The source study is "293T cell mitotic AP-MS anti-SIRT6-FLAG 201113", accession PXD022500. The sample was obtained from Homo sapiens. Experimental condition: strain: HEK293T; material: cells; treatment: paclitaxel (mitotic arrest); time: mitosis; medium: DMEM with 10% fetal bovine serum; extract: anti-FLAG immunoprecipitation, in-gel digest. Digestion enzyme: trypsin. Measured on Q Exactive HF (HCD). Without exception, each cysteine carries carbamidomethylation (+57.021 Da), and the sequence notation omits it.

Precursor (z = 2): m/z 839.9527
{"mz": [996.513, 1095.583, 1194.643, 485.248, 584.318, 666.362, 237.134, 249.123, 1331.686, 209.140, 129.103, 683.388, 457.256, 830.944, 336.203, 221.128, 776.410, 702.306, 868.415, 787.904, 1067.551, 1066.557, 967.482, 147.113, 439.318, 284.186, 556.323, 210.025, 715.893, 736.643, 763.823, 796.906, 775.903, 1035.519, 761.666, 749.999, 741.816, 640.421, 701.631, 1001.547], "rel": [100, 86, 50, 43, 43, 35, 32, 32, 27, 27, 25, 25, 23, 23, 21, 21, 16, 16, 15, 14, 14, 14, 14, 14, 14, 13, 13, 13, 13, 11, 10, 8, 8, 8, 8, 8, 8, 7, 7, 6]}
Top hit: TFVHVVPAKPEGTFK, carrying a sodium ion in place of a proton (+21.982 Da) at an undetermined site - 40%
Measured neutral mass: 1677.891 Da
Interpreted peaks: 147.113 is y(1), 996.513 is y(9), 1095.583 is y(10), 1194.643 is y(11), 666.362 is y(12) 2+, 715.893 is y(13) 2+, 249.123 is b(2), 485.248 is b(4), 584.318 is b(5), 683.388 is b(6), 129.103 is y(1)-H2O, 221.128 is a(2), 457.256 is a(4), 556.323 is a(5), 830.944 is parent-H2O 2+, 209.140 is int(VH-CO), 237.134 is int(VH), 336.203 is int(VHV)